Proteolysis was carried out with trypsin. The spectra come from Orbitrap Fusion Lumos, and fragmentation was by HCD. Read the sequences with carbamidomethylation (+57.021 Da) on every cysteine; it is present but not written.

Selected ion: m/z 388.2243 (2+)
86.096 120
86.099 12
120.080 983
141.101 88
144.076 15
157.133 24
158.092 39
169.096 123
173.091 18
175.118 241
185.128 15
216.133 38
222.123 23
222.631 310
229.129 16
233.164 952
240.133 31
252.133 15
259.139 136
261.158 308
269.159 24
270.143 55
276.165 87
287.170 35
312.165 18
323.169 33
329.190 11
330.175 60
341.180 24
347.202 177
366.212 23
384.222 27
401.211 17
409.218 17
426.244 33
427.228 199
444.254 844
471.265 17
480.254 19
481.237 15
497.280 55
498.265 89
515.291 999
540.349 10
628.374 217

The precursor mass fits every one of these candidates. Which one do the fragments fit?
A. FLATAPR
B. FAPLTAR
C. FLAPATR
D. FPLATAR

C

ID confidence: confident
Explained peaks:
imm. L/I: 86.096
imm. F: 120.080
int AP-CO: 141.101
int LA-CO: 157.133
y1-NH3: 158.092
int AP: 169.096
int AT: 173.091
y1: 175.118
int LA: 185.128
y4^2: 222.631
a2: 233.164
int APA: 240.133
int PAT-H2O: 252.133
y2-NH3: 259.139
b2: 261.158
int PAT: 270.143
y2: 276.165
y3-H2O: 329.190
y3-NH3: 330.175
int APAT: 341.180
y3: 347.202
y4-H2O: 426.244
y4-NH3: 427.228
y4: 444.254
y5-H2O: 497.280
y5-NH3: 498.265
y5: 515.291
y6: 628.374